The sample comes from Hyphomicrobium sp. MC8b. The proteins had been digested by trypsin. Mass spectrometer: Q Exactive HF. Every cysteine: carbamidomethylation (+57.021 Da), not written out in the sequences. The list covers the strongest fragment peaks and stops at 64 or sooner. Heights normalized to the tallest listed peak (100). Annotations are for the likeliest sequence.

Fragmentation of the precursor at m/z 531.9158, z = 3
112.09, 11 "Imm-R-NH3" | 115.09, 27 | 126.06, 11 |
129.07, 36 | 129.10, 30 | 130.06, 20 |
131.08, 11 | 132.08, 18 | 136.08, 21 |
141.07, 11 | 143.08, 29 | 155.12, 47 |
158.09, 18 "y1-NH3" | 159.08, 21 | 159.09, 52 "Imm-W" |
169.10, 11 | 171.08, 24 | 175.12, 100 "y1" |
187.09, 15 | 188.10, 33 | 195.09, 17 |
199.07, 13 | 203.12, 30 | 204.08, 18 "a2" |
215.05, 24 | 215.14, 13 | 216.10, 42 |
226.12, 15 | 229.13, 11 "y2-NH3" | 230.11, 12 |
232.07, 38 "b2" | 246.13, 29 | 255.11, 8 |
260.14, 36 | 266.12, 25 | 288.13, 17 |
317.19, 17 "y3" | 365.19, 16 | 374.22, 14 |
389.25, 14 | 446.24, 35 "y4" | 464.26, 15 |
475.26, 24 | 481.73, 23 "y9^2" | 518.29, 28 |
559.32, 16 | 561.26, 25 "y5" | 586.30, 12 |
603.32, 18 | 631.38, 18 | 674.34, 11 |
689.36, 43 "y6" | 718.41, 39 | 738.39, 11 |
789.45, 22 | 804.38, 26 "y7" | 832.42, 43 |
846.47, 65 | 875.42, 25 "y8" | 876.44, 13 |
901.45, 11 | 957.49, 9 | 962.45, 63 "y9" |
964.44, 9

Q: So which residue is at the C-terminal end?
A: R (arginine).

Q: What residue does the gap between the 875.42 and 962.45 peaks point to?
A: The separation is 87.03, consistent with serine (S) at residue mass 87.03.

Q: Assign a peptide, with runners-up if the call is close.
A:
  ACITWSADKDEAAR	0.99
Apparently also in the isolation window: GHAVVVSGPALQTGAAR/3 at m/z 530.96, with b2 at 195.09 | b3 at 266.12 | b4 at 365.19 | y4 at 374.22 | b5 at 464.26 | y5 at 475.26 | y6 at 603.32